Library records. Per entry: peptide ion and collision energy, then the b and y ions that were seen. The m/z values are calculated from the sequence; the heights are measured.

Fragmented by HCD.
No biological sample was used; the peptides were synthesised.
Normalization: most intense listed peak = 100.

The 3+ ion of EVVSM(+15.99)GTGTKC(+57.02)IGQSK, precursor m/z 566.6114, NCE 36
Mz 147.1128 Int 21 <y1>
Mz 229.1183 Int 38 <b2>
Mz 234.1448 Int 60 <y2>
Mz 362.2034 Int 4 <y3>
Mz 410.7209 Int 4 <y7(2+)>
Mz 419.2249 Int 57 <y4>
Mz 461.2448 Int 2 <y8(2+)>
Mz 489.7555 Int 14 <y9(2+)>
Mz 532.3090 Int 23 <y5>
Mz 540.2793 Int 20 <y10(2+)>
Mz 562.2542 Int 3 <b5>
Mz 568.7900 Int 82 <y11(2+)>
Mz 642.3077 Int 35 <y12(2+)>
Mz 685.8238 Int 100 <y13(2+)>
Mz 692.3396 Int 49 <y6>
Mz 735.3580 Int 36 <y14(2+)>
Mz 820.4346 Int 23 <y7>
Mz 921.4822 Int 15 <y8>
Mz 978.5037 Int 43 <y9>
Mz 1079.5514 Int 9 <y10>
Mz 1136.5729 Int 32 <y11>

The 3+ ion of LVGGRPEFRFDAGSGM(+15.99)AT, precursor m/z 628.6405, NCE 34
Mz 120.0655 Int 26 <y1>
Mz 191.1026 Int 12 <y2>
Mz 213.1598 Int 7 <b2>
Mz 483.3038 Int 5 <b5>
Mz 506.7880 Int 4 <b9(2+)>
Mz 637.8356 Int 24 <b11(2+)>
Mz 673.3542 Int 2 <b12(2+)>
Mz 701.8649 Int 8 <b13(2+)>
Mz 709.3992 Int 7 <b7>
Mz 745.3810 Int 10 <b14(2+)>
Mz 773.8917 Int 100 <b15(2+)>
Mz 836.3808 Int 5 <y16(2+)>
Mz 847.4094 Int 25 <b16(2+)>
Mz 882.9279 Int 3 <b17(2+)>
Mz 885.9150 Int 1 <y17(2+)>

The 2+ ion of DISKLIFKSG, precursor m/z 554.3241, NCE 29
Mz 163.0713 Int 62 <y2>
Mz 229.1183 Int 62 <b2>
Mz 291.1663 Int 50 <y3>
Mz 316.1503 Int 12 <b3>
Mz 438.2347 Int 50 <y4>
Mz 440.2686 Int 100 <y8(2+)>
Mz 444.2453 Int 12 <b4>
Mz 496.8106 Int 38 <y9(2+)>
Mz 516.8080 Int 62 <b9(2+)>
Mz 551.3188 Int 38 <y5>
Mz 557.3293 Int 50 <b5>
Mz 664.4028 Int 50 <y6>
Mz 670.4134 Int 62 <b6>
Mz 792.4978 Int 25 <y7>
Mz 817.4818 Int 62 <b7>
Mz 879.5298 Int 75 <y8>
Mz 945.5768 Int 25 <b8>

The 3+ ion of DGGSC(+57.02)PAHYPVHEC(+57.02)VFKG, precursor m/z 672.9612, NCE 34
Mz 173.0557 Int 100 <b2>
Mz 204.1343 Int 94 <y2>
Mz 230.0771 Int 95 <b3>
Mz 317.1092 Int 50 <b4>
Mz 351.2027 Int 39 <y3>
Mz 391.6479 Int 2 <b8(2+)>
Mz 438.7053 Int 28 <y7(2+)>
Mz 450.2711 Int 8 <y4>
Mz 477.1398 Int 11 <b5>
Mz 488.2395 Int 2 <y8(2+)>
Mz 536.7659 Int 15 <y9(2+)>
Mz 610.3018 Int 25 <y5>
Mz 639.7697 Int 16 <b12(2+)>
Mz 686.8270 Int 15 <y11(2+)>
Mz 704.2910 Int 24 <b13(2+)>
Mz 722.3455 Int 29 <y12(2+)>
Mz 739.3444 Int 30 <y6>
Mz 770.8719 Int 37 <y13(2+)>
Mz 782.2886 Int 19 <b8>
Mz 784.3063 Int 31 <b14(2+)>
Mz 833.8405 Int 6 <b15(2+)>
Mz 850.8872 Int 11 <y14(2+)>
Mz 876.4033 Int 29 <y7>
Mz 894.4033 Int 6 <y15(2+)>
Mz 907.3747 Int 2 <b16(2+)>
Mz 922.9140 Int 4 <y16(2+)>
Mz 945.3519 Int 19 <b9>
Mz 975.4717 Int 5 <y8>
Mz 1072.5244 Int 51 <y9>
Mz 1141.4731 Int 15 <b11>
Mz 1235.5878 Int 14 <y10>
Mz 1372.6467 Int 2 <y11>

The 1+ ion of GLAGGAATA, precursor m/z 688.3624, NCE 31
Mz 171.1128 Int 15 <b2>
Mz 191.1026 Int 32 <y2>
Mz 242.1499 Int 22 <b3>
Mz 262.1397 Int 11 <y3>
Mz 299.1714 Int 10 <b4>
Mz 356.1928 Int 37 <b5>
Mz 427.2299 Int 100 <b6>
Mz 447.2198 Int 9 <y6>
Mz 498.2671 Int 50 <b7>
Mz 518.2569 Int 14 <y7>
Mz 599.3148 Int 22 <b8>

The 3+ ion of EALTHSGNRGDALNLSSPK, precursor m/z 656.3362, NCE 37
Mz 147.1128 Int 25 <y1>
Mz 201.0870 Int 37 <b2>
Mz 244.1656 Int 100 <y2>
Mz 314.1711 Int 7 <b3>
Mz 331.1976 Int 24 <y3>
Mz 415.2187 Int 3 <b4>
Mz 418.2296 Int 9 <y4>
Mz 512.2520 Int 10 <b10(2+)>
Mz 531.3137 Int 4 <y5>
Mz 552.2776 Int 6 <b5>
Mz 569.7654 Int 6 <b11(2+)>
Mz 605.2840 Int 6 <b12(2+)>
Mz 639.3097 Int 4 <b6>
Mz 645.3566 Int 5 <y6>
Mz 661.8260 Int 5 <b13(2+)>
Mz 664.8495 Int 7 <y13(2+)>
Mz 696.3311 Int 3 <b7>
Mz 708.3655 Int 33 <y14(2+)>
Mz 718.8475 Int 15 <b14(2+)>
Mz 758.4407 Int 2 <y7>
Mz 775.3895 Int 3 <b15(2+)>
Mz 776.8950 Int 20 <y15(2+)>
Mz 818.9055 Int 3 <b16(2+)>
Mz 827.4188 Int 14 <y16(2+)>
Mz 829.4778 Int 5 <y8>
Mz 883.9608 Int 4 <y17(2+)>
Mz 1001.5262 Int 2 <y10>
Mz 1023.4966 Int 3 <b10>
Mz 1138.5236 Int 2 <b11>
Mz 1322.6448 Int 1 <b13>
Mz 1415.7238 Int 2 <y14>
Mz 1436.6876 Int 1 <b14>

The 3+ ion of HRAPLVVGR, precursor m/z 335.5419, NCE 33
Mz 147.5873 Int 25 <b2(2+)>
Mz 175.1190 Int 87 <y1>
Mz 183.1059 Int 27 <b3(2+)>
Mz 231.6322 Int 37 <b4(2+)>
Mz 232.1404 Int 42 <y2>
Mz 288.1743 Int 12 <b5(2+)>
Mz 294.1673 Int 22 <b2>
Mz 331.2088 Int 100 <y3>
Mz 365.2044 Int 49 <b3>
Mz 430.2773 Int 69 <y4>
Mz 434.2798 Int 10 <y8(2+)>
Mz 462.2572 Int 4 <b4>
Mz 543.3613 Int 19 <y5>
Mz 575.3412 Int 40 <b5>
Mz 640.4141 Int 5 <y6>

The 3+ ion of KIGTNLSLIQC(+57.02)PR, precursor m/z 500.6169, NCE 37
Mz 175.1190 Int 19 <y1>
Mz 242.1863 Int 3 <b2>
Mz 272.1717 Int 21 <y2>
Mz 357.7109 Int 2 <b7(2+)>
Mz 400.2554 Int 2 <b4>
Mz 432.2024 Int 30 <y3>
Mz 514.2984 Int 19 <b5>
Mz 560.2609 Int 100 <y4>
Mz 627.3824 Int 14 <b6>
Mz 673.3450 Int 62 <y5>
Mz 714.4145 Int 13 <b7>
Mz 786.4291 Int 32 <y6>
Mz 827.4985 Int 14 <b8>
Mz 873.4611 Int 15 <y7>
Mz 940.5826 Int 1 <b9>

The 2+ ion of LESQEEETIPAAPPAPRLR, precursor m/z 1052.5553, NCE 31
Mz 175.1190 Int 48 <y1>
Mz 243.1339 Int 13 <b2>
Mz 288.2030 Int 3 <y2>
Mz 458.2245 Int 4 <b4>
Mz 523.3169 Int 21 <y10(2+)>
Mz 541.3569 Int 18 <y4>
Mz 579.8589 Int 9 <y11(2+)>
Mz 587.2672 Int 14 <b5>
Mz 630.3828 Int 27 <y12(2+)>
Mz 694.9041 Int 34 <y13(2+)>
Mz 709.4468 Int 4 <y6>
Mz 716.3098 Int 9 <b6>
Mz 759.4254 Int 34 <y14(2+)>
Mz 806.4995 Int 75 <y7>
Mz 823.9467 Int 10 <y15(2+)>
Mz 845.3523 Int 12 <b7>
Mz 877.5366 Int 10 <y8>
Mz 887.9760 Int 4 <y16(2+)>
Mz 931.4919 Int 99 <y17(2+)>
Mz 946.4000 Int 18 <b8>
Mz 948.5737 Int 3 <y9>
Mz 1045.6265 Int 100 <y10>
Mz 1059.4840 Int 16 <b9>
Mz 1158.7106 Int 10 <y11>
Mz 1259.7583 Int 11 <y12>
Mz 1517.8435 Int 3 <y14>

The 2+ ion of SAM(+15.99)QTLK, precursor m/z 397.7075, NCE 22
Mz 147.1128 Int 19 <y1>
Mz 159.0764 Int 46 <b2>
Mz 260.1969 Int 7 <y2>
Mz 306.1118 Int 4 <b3>
Mz 318.6729 Int 20 <y5(2+)>
Mz 354.1915 Int 29 <y6(2+)>
Mz 361.2445 Int 8 <y3>
Mz 434.1704 Int 2 <b4>
Mz 489.3031 Int 21 <y4>
Mz 535.2181 Int 4 <b5>
Mz 636.3385 Int 100 <y5>
Mz 648.3021 Int 2 <b6>
Mz 707.3756 Int 9 <y6>

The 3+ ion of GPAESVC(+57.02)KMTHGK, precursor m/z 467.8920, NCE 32
Mz 147.1128 Int 64 <y1>
Mz 155.0815 Int 59 <b2>
Mz 204.1343 Int 42 <y2>
Mz 226.1186 Int 23 <b3>
Mz 341.1932 Int 24 <y3>
Mz 431.2071 Int 31 <y7(2+)>
Mz 442.2408 Int 20 <y4>
Mz 480.7413 Int 14 <y8(2+)>
Mz 524.2573 Int 45 <y9(2+)>
Mz 573.2814 Int 40 <y5>
Mz 588.7786 Int 31 <y10(2+)>
Mz 624.2972 Int 100 <y11(2+)>
Mz 628.2816 Int 6 <b12(2+)>
Mz 701.3763 Int 33 <y6>
Mz 861.4070 Int 40 <y7>
Mz 960.4753 Int 11 <y8>
Mz 1047.5074 Int 20 <y9>

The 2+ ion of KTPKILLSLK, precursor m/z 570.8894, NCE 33
Mz 147.1128 Int 41 <y1>
Mz 230.1499 Int 16 <b2>
Mz 260.1969 Int 8 <y2>
Mz 347.2289 Int 24 <y3>
Mz 407.7917 Int 3 <y7(2+)>
Mz 456.3181 Int 54 <y8(2+)>
Mz 460.3130 Int 8 <y4>
Mz 497.8366 Int 13 <b9(2+)>
Mz 506.8419 Int 14 <y9(2+)>
Mz 573.3970 Int 14 <y5>
Mz 686.4811 Int 28 <y6>
Mz 814.5760 Int 12 <y7>
Mz 881.5818 Int 4 <b8>
Mz 911.6288 Int 100 <y8>
Mz 994.6660 Int 5 <b9>

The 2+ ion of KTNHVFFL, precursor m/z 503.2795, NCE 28
Mz 132.1019 Int 27 <y1>
Mz 230.1499 Int 2 <b2>
Mz 241.1295 Int 3 <b4(2+)>
Mz 279.1703 Int 92 <y2>
Mz 290.6637 Int 15 <b5(2+)>
Mz 344.1928 Int 1 <b3>
Mz 364.1979 Int 67 <b6(2+)>
Mz 426.2387 Int 7 <y3>
Mz 437.7321 Int 72 <b7(2+)>
Mz 481.2518 Int 28 <b4>
Mz 525.3071 Int 1 <y4>
Mz 580.3202 Int 56 <b5>
Mz 662.3661 Int 3 <y5>
Mz 727.3886 Int 100 <b6>
Mz 776.4090 Int 4 <y6>
Mz 874.4570 Int 33 <b7>
Mz 877.4567 Int 9 <y7>

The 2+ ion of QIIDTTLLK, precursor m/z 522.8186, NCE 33
Mz 147.1128 Int 31 <y1>
Mz 242.1499 Int 12 <b2>
Mz 260.1969 Int 31 <y2>
Mz 355.2340 Int 2 <b3>
Mz 373.2809 Int 12 <y3>
Mz 402.2473 Int 3 <y7(2+)>
Mz 474.3286 Int 13 <y4>
Mz 575.3763 Int 44 <y5>
Mz 690.4033 Int 100 <y6>
Mz 803.4873 Int 82 <y7>
Mz 898.5244 Int 1 <b8>
Mz 916.5714 Int 6 <y8>